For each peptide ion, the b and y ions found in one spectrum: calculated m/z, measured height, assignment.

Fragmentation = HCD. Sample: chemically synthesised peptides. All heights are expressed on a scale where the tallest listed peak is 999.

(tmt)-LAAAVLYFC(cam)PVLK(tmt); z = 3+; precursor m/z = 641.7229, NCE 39
343.244 110 y4++
376.276 440 y1
414.291 50 b2
423.259 50 y5++
485.328 100 b3
489.360 539 y2
556.366 470 b4
588.428 140 y3
655.434 999 b5
685.481 979 y4
768.518 949 b6
845.512 150 y5
931.581 310 b7
1078.650 50 b8

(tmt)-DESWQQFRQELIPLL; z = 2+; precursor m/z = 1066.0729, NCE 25
342.239 232 y3
345.197 23 b1
455.323 23 y4
474.240 23 b2
561.272 12 b3
782.373 58 b10++
838.915 174 b11++
875.410 12 b5
895.457 999 b12++
943.984 46 b13++
1000.526 197 b14++
1003.468 12 b6
1256.736 12 y10
1789.907 70 b12

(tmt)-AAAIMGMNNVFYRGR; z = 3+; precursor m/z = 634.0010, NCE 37
175.119 350 y1
232.140 190 y2
276.156 40 y4++
301.207 270 b1
349.690 70 y5++
372.244 220 b2
388.242 30 y3
399.224 100 y6++
443.282 709 b3
456.246 90 y7++
513.267 70 y8++
551.305 60 y4
556.366 999 b4
578.788 60 y9++
607.298 70 y10++
687.406 350 b5
698.373 150 y5
729.361 50 y12++
744.428 749 b6
764.879 70 y13++
797.442 60 y6
800.398 130 y14++
863.442 100 b14++
875.468 160 b7
911.485 30 y7
989.511 70 b8
1025.528 30 y8
1103.554 40 b9
1213.589 30 y10

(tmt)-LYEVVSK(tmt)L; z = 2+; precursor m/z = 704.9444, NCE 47
132.102 20 y1
343.254 779 b1
489.360 140 y2
506.318 390 b2
576.392 290 y3
635.360 999 b3
675.460 170 y4
734.429 370 b4
774.529 70 y5
833.497 120 b5
903.571 30 y6
920.529 70 b6
1066.635 30 y7

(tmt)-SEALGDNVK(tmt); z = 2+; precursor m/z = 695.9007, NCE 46
317.202 340 b1
376.276 689 y1
446.245 999 b2
475.344 260 y2
517.282 949 b3
589.387 629 y3
630.366 430 b4
704.414 140 y4
761.435 390 y5
802.414 779 b6
874.520 180 y6
916.457 599 b7
945.557 120 y7
1015.526 150 b8